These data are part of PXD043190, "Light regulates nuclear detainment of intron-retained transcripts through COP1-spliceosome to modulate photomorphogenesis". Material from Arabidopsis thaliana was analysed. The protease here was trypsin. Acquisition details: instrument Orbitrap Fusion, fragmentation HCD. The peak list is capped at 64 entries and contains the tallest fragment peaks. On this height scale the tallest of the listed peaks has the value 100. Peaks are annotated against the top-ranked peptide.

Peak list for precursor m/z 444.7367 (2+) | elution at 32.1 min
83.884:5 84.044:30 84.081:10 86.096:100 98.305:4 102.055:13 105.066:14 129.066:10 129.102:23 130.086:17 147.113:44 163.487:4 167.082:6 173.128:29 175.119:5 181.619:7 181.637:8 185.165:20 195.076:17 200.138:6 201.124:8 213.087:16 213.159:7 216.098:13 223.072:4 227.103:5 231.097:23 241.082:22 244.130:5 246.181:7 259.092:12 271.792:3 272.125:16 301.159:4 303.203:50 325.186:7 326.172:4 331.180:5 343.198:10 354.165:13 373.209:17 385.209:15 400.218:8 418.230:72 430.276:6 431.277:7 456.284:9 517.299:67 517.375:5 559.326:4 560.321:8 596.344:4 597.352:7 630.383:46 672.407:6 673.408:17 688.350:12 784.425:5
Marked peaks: 147.113 is y1 +K | 246.181 is y2 +V | 303.203 is y3 +G | 418.230 is y4 +D | 517.299 is y5 +V | 630.383 is y6 +L | 259.092 is b2 +EE | 129.102 is y1-H2O | 130.086 is y1-NH3 | 400.218 is y4-H2O | 241.082 is b2-H2O | 354.165 is b3-H2O | 102.055 is a1 | 231.097 is a2 | 185.165 is internal LV-CO | 213.159 is internal LV | 272.125 is internal VDG | 385.209 is internal LVDG | 84.044 is imm(E-H2O) | 84.081 is imm(K-NH3) | 86.096 is imm(L/I)
Rank 1: EELVDGVK
Certainty: 99%
Formula: C38H65N9O15
Theoretical neutral mass: 887.4600 Da
Intensity explained: 67%
Observed mass: 887.459 Da